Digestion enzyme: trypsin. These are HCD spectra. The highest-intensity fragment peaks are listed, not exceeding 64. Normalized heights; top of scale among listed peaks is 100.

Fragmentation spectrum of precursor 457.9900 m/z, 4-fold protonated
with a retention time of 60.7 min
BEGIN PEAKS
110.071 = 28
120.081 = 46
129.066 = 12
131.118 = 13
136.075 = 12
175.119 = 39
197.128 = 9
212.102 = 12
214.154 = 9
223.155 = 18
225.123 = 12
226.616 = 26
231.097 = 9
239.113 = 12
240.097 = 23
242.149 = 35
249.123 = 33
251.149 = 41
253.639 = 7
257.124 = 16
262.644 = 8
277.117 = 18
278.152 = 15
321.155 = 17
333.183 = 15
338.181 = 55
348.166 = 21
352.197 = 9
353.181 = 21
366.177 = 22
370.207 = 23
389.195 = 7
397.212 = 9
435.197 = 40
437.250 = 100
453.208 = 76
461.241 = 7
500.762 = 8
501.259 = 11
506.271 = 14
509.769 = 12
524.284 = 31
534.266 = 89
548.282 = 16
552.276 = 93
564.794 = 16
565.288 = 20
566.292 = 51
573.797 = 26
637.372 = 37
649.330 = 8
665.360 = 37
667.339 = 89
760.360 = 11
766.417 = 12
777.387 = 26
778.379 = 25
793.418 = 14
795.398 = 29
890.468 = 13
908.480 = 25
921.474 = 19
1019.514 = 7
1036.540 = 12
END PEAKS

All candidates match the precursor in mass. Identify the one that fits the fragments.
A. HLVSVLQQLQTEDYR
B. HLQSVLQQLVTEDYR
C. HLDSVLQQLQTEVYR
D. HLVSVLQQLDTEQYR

C
b and y ions matched in the spectrum: 5 for A, 4 for B, 18 for C and 4 for D.

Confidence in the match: 0.90
Fragment assignments: y1 (175.119); y2 (338.181); y3 (437.250); y4 (566.292); y5 (667.339); y6 (795.398); y7 (908.480); y8 (1036.540); b2 (251.149); b3 (366.177); b4 (453.208); b5 (552.276); b6 (665.360); b6(2+) (333.183); b7 (793.418); b7(2+) (397.212); b8 (921.474); b8(2+) (461.241); y2-NH3 (321.155); y4-H2O (548.282); y5-H2O (649.330); y6-H2O (777.387); y6-H2O(2+) (389.195); y7-H2O (890.468); y8-NH3 (1019.514); y8-H2O(2+) (509.769); y9-H2O(2+) (573.797); b3-H2O (348.166); b4-H2O (435.197); b5-H2O (534.266); a2 (223.155); a5 (524.284); internal LQ-CO (214.154); internal TE (231.097); internal LQ (242.149); internal QQ (257.124); internal LQQ (370.207); Imm-H (110.071); Imm-Y (136.075)